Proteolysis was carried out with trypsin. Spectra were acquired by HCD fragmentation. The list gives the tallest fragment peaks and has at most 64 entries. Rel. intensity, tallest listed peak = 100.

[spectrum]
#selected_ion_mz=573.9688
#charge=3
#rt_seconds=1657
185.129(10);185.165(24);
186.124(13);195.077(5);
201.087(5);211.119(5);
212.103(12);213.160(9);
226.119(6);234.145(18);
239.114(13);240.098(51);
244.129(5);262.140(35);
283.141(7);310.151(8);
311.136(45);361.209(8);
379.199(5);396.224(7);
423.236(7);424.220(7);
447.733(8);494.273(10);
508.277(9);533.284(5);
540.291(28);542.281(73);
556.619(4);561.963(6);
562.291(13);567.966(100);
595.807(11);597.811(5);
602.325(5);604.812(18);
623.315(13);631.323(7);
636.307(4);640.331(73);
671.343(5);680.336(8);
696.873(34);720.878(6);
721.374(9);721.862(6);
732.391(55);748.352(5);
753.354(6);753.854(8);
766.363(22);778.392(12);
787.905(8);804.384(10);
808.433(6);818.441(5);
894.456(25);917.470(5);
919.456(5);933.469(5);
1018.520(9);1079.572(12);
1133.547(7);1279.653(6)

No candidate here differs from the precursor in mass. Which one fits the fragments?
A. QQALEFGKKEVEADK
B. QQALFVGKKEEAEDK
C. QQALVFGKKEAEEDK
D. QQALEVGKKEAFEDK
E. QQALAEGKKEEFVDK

Pick E, QQALAEGKKEEFVDK. Matched b and y ions by option: 6 for A, 5 for B, 5 for C, 5 for D and 13 for E.

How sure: firm
Explained peaks:
- 185.13: int AL
- 186.12: int GK
- 201.09: int AE
- 239.11: b2-H2O
- 240.10: b2-NH3
- 244.13: y2-H2O
- 262.14: y2
- 310.15: b3-H2O
- 311.14: b3-NH3
- 361.21: y3
- 423.24: b4-H2O
- 424.22: b4-NH3
- 447.73: y7 2+
- 494.27: b5-H2O
- 508.28: y4
- 533.28: b10-H2O 2+
- 540.29: y9 2+
- 567.97: precursor-H2O 3+
- 595.81: y10-H2O 2+
- 597.81: b11-H2O 2+
- 604.81: y10 2+
- 623.32: b6-H2O
- 631.32: y11-H2O 2+
- 640.33: y11 2+
- 671.34: b12-H2O 2+
- 696.87: y12 2+
- 720.88: b13-H2O 2+
- 721.37: b13-NH3 2+
- 732.39: y13 2+
- 748.35: y6-H2O
- 766.36: y6
- 778.39: b14-H2O 2+
- 787.91: y14-NH3 2+
- 808.43: b8-H2O
- 894.46: y7
- 1079.57: y9
- 1279.65: y11